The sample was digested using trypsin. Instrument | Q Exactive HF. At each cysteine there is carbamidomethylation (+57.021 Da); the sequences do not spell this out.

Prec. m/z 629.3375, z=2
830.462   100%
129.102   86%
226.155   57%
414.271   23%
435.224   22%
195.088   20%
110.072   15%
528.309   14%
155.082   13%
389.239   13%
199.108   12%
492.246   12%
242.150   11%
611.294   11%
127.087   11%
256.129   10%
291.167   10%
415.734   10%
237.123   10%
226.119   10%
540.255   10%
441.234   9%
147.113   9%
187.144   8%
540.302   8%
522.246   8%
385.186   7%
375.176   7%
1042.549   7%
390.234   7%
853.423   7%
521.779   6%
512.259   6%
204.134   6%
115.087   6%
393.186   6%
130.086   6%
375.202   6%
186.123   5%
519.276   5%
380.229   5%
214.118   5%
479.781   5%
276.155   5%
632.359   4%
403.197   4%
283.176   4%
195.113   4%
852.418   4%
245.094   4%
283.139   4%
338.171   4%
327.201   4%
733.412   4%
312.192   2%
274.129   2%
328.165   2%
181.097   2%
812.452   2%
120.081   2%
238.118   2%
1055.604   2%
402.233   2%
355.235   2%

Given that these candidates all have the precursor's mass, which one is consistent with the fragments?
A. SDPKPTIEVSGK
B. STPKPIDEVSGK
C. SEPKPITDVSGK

A fits best.

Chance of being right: 99%
Peaks accounted for: 830.462 -> y8 | 129.102 -> y1-H2O | 528.309 -> y10^2+ | 291.167 -> y3 | 415.734 -> y8^2+ | 441.234 -> int. PTIE | 147.113 -> y1 | 540.302 -> int. PTIEV | 390.234 -> y4 | 204.134 -> y2 | 130.086 -> y1-NH3 | 186.123 -> y2-H2O | 519.276 -> y5 | 479.781 -> y9^2+ | 632.359 -> y6 | 327.201 -> int. KPT | 733.412 -> y7 | 312.192 -> int. PTI | 812.452 -> y8-H2O | 1055.604 -> y10